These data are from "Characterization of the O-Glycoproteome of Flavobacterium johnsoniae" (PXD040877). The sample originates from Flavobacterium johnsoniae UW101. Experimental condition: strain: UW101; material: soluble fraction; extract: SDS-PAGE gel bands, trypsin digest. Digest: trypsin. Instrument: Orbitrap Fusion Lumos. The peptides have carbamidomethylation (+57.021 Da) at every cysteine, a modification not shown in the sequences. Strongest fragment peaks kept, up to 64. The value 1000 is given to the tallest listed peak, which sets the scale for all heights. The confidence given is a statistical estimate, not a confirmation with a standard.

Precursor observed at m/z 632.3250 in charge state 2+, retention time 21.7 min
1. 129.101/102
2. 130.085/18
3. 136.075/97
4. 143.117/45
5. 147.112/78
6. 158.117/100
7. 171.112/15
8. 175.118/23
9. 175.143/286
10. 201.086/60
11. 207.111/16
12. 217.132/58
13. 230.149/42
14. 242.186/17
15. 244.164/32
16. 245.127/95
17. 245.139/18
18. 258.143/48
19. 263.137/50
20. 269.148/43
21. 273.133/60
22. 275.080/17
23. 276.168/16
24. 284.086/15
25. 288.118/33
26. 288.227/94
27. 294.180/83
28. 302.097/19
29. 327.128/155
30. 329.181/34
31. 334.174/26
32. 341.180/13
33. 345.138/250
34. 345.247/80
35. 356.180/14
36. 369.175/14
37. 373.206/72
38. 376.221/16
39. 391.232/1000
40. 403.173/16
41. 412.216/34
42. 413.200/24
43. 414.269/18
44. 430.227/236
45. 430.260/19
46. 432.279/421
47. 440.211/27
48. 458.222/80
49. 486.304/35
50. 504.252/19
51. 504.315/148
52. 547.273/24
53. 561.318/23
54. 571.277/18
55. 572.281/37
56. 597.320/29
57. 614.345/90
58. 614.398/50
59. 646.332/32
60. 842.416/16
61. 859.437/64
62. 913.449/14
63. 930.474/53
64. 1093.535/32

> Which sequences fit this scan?
1. GLYANVCNKPK - firm

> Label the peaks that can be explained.
430.227,y7++
129.101,y1-H2O
136.075,imm(Y)
147.112,y1
373.206,y6++
859.437,y7
930.474,y8
143.117,a2
486.304,y4
1093.535,y9
646.332,y5
244.164,y2
334.174,b3
547.273,y9++
130.085,y1-NH3
842.416,y7-NH3
171.112,b2
913.449,y8-NH3

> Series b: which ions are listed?
b2 and b3.

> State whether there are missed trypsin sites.
No missed cleavages.